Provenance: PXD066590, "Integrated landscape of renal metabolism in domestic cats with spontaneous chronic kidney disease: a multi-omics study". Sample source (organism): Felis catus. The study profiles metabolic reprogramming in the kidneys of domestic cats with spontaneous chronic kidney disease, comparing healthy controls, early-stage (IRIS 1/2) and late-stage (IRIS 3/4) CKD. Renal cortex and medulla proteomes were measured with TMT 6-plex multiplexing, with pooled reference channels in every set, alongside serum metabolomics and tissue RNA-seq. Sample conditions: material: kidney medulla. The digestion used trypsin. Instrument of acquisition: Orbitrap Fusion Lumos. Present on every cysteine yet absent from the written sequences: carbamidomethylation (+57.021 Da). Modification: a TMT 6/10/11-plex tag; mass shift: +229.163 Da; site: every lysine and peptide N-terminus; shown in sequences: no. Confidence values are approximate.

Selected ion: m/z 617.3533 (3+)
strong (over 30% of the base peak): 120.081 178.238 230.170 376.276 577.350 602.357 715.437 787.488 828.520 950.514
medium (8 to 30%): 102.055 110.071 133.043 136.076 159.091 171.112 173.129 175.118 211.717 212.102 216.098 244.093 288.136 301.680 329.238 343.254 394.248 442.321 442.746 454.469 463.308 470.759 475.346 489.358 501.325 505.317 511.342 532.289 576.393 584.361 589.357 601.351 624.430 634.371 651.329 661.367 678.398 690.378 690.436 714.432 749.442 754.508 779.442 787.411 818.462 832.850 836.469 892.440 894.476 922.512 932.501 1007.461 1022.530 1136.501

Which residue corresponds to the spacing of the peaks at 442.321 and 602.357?
Delta = 160.036; match: cysteine (C) with carbamidomethylation (residue mass 160.031).

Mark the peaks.
y1 +K at 376.276, y2 +S at 463.308, y3 +N at 577.350, y4 +T at 678.398, y5 +T at 779.442, y6 +D at 894.476, y7 +Q at 1022.530, b1 +V at 329.238, b2 +L at 442.321, b3 +C at 602.357, b4 +I at 715.437, b5 +I at 828.520, y4-NH3 at 661.367, imm. C(cam) at 133.043, tag ion at 230.170

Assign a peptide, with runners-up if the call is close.
VLCIIQDTTNSK, very strong, 99%

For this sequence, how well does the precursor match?
The calculated m/z equals 617.3534; accordingly, the error equals -0.2 ppm.

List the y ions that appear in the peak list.
y1, y2, y3, y4, y5, y6 and y7.